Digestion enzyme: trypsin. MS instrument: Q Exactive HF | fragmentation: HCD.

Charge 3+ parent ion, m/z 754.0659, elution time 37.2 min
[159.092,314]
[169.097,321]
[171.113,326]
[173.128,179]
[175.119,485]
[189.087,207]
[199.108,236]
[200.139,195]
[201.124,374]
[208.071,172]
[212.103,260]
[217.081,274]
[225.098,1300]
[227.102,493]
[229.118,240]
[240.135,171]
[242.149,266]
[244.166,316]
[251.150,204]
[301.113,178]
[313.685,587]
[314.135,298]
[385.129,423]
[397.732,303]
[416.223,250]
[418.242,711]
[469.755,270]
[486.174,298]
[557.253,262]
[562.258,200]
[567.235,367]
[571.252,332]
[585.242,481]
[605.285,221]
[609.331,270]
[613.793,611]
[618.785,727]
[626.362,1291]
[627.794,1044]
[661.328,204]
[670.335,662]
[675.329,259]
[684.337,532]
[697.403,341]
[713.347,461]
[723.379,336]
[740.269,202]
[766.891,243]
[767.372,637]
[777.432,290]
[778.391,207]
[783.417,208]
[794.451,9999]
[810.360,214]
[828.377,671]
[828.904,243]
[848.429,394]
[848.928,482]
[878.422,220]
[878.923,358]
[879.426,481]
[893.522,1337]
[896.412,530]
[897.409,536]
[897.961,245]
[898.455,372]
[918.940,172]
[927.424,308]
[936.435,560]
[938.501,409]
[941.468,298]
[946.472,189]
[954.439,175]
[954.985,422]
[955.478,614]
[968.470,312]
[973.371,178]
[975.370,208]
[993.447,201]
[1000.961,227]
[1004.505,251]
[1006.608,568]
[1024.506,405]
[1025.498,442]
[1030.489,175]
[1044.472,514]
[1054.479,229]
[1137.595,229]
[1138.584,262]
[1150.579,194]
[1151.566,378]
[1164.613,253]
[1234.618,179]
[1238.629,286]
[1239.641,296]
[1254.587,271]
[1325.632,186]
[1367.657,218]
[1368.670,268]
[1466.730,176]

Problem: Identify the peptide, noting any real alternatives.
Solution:
* SHC[Carbamidomethyl]TVKDPESLLVPAPLSGPR [almost certain, 99%]

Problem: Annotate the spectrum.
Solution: y(1) at 175.12, y(4) at 416.22, y(6) at 626.36, y(6)++ at 313.69, y(7) at 697.40, y(8) at 794.45, y(8)++ at 397.73, y(9) at 893.52, y(10) at 1006.61, b(2) at 225.10, b(3) at 385.13, b(4) at 486.17, b(5) at 585.24, b(6) at 713.35, b(7) at 828.38, b(9) at 1054.48, b(10)++ at 571.25, b(11) at 1254.59, b(11)++ at 627.79, b(12) at 1367.66, b(12)++ at 684.34, b(13) at 1466.73, y(6)-NH3 at 609.33, y(8)-NH3 at 777.43, b(5)-H2O at 567.24, b(7)-H2O at 810.36, b(11)-H2O++ at 618.79, b(12)-H2O++ at 675.33, a(5) at 557.25, internal PA at 169.10, internal TV-CO at 173.13, internal ES-CO at 189.09, internal PE-CO at 199.11, internal TV at 201.12, internal ES at 217.08, internal PE at 227.10, internal PES at 314.14, b(12) M+1 at 1368.67

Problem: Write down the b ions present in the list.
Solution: b2, b3, b4, b5, b6, b7, b9, b10, b11, b12 and b13.